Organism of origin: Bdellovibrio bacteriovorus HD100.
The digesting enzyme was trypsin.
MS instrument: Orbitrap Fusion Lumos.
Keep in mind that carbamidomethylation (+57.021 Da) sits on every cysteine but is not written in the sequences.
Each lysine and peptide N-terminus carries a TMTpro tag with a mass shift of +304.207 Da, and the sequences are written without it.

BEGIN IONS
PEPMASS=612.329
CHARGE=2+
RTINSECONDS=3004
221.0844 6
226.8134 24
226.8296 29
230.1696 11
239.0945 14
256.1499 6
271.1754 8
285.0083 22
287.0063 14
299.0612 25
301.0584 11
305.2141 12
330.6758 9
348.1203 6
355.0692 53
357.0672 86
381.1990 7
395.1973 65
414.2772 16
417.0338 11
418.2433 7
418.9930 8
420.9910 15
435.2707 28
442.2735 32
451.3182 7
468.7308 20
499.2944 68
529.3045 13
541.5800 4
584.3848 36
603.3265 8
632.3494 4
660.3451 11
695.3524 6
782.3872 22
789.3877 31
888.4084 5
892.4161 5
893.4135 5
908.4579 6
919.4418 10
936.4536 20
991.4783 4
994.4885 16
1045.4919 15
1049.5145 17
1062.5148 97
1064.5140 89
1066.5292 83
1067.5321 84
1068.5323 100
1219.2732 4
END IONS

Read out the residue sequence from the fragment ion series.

Precursor: m/z 612.329; charge: 2+; neutral mass: 1222.643 Da.

We read the y series from the C-terminus, starting from water plus a proton (19.018):
y 435.2707: +416.2529 = unidentified residues
y 695.3524: +260.0817 = maybe E + M; order not shown
y 782.3872: +87.0348 = S
From: last y ion; to: whole peptide (MH+); difference: 441.26 = H with the terminal +304.21

b series, N-terminal residue first, counted from a proton (1.007):
b1 442.2735: +441.2662 = H with the terminal +304.21
b2 529.3045: +87.0310 = S
b3 660.3451: +131.0406 = M
b4 789.3877: +129.0426 = E
b5 936.4536: +147.0659 = F
Going from the last b ion to the whole peptide (MH+ minus water): 269.19 = maybe L/I + R; order not shown

Combined: HSMEF[269.19 Da]. These steps give only the mass of each gap.

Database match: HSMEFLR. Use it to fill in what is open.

Gap 269.19 -> LR (269.185)
The peptide's calculated mass is 1222.645 Da.

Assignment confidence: confident, 98%
Annotated peaks: 271.1754 = y2-NH3; 305.2141 = intact tag; 348.1203 = internal SME; 395.1973 = b4^2; 414.2772 = a1; 418.2433 = y3-NH3; 435.2707 = y3; 442.2735 = b1; 468.7308 = b5^2; 529.3045 = b2; 603.3265 = prec-H2O^2; 632.3494 = a3; 660.3451 = b3; 695.3524 = y5; 782.3872 = y6; 789.3877 = b4; 908.4579 = a5; 936.4536 = b5